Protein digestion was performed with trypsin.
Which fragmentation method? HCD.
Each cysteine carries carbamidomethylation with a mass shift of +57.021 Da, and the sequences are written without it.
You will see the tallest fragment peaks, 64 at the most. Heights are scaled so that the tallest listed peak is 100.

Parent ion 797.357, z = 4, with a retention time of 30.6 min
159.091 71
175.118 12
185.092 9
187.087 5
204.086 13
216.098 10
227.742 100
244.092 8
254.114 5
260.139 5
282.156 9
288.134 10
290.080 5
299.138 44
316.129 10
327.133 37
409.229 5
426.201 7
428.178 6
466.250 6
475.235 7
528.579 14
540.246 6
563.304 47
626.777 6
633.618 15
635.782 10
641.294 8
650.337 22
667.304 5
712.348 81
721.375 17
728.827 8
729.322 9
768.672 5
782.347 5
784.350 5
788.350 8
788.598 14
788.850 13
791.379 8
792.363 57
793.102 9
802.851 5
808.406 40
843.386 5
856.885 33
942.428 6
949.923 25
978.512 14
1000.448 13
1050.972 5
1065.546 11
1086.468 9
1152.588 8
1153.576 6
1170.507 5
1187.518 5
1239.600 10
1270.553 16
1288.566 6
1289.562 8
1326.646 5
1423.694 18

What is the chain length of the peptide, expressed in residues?
Its length is 29 residues.

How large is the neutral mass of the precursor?
The m/z less the proton mass (1.00728), all multiplied by 4, is 3185.399 Da.

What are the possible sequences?
* YYVNTTTNETTWECPSSSSGISASPGPHR, 0.99

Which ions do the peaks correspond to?
| m/z | ion |
|---|---|
| 159.091 | immonium W |
| 175.118 | y1 |
| 185.092 | int(PS) |
| 216.098 | int(NT) |
| 244.092 | int(NE) |
| 260.139 | int(TW-CO) |
| 282.156 | y5^2 |
| 288.134 | int(TW) |
| 290.080 | int(EC) |
| 299.138 | a2 |
| 316.129 | int(WE) |
| 327.133 | b2 |
| 409.229 | y3 |
| 426.201 | b3 |
| 466.250 | y4 |
| 475.235 | y15^3 |
| 528.579 | y16^3 |
| 540.246 | b4 |
| 563.304 | y5 |
| 633.618 | y18^3 |
| 641.294 | b5 |
| 650.337 | y6 |
| 667.304 | y19^3 |
| 712.348 | y15^2 |
| 721.375 | y7 |
| 791.379 | y8-NH3 |
| 792.363 | y16^2 |
| 793.102 | p-NH3^4 |
| 808.406 | y8 |
| 843.386 | b7 |
| 856.885 | y17^2 |
| 949.923 | y18^2 |
| 978.512 | y10 |
| 1000.448 | y19^2 |
| 1050.972 | y20^2 |
| 1065.546 | y11 |
| 1086.468 | b9 |
| 1187.518 | b10 |
| 1239.600 | y13 |
| 1270.553 | b11-H2O |
| 1288.566 | b11 |
| 1289.562 | b11 iso1 |
| 1326.646 | y14 |
| 1423.694 | y15 |